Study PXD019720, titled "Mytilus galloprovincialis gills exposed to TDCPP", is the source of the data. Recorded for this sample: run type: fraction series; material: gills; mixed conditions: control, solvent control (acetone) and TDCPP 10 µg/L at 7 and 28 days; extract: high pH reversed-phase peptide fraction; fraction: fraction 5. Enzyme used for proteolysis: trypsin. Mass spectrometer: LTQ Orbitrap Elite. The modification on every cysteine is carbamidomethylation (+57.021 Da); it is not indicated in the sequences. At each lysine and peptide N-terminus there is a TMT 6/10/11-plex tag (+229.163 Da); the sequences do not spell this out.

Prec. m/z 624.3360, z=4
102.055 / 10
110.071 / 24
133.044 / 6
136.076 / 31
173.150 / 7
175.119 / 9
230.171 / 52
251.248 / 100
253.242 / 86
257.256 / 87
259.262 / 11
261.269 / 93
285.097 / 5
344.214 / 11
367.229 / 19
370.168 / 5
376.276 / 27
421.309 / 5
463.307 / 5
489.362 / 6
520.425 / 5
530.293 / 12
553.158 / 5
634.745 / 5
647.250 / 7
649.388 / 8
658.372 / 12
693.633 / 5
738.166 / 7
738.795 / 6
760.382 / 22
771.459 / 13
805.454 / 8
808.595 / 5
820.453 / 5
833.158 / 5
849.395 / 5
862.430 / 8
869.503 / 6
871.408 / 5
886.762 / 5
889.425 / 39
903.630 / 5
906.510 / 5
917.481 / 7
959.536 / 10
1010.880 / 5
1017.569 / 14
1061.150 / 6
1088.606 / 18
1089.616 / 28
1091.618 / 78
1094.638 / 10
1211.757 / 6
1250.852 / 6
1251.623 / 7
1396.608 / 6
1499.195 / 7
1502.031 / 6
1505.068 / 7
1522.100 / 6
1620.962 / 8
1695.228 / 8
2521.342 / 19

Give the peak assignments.
376.276 y1 +K | 489.362 y2 +I | 649.388 y3 +C | 367.229 b1 +H | 530.293 b2 +Y | 760.382 b4 +TE | 889.425 b5 +E | 871.408 b5-H2O | 102.055 Imm-E | 110.071 Imm-H | 133.044 Imm-C(cam) | 136.076 Imm-Y | 230.171 tag ion

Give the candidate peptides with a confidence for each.
HYTEEVAANDKECIK
Estimated confidence: high, 99%

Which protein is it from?
Proteasome subunit alpha type (MGAL_10B051070, A0A8B6HUT7), residues 177 to 191.

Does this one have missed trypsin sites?
1, on the C-terminal side of K11.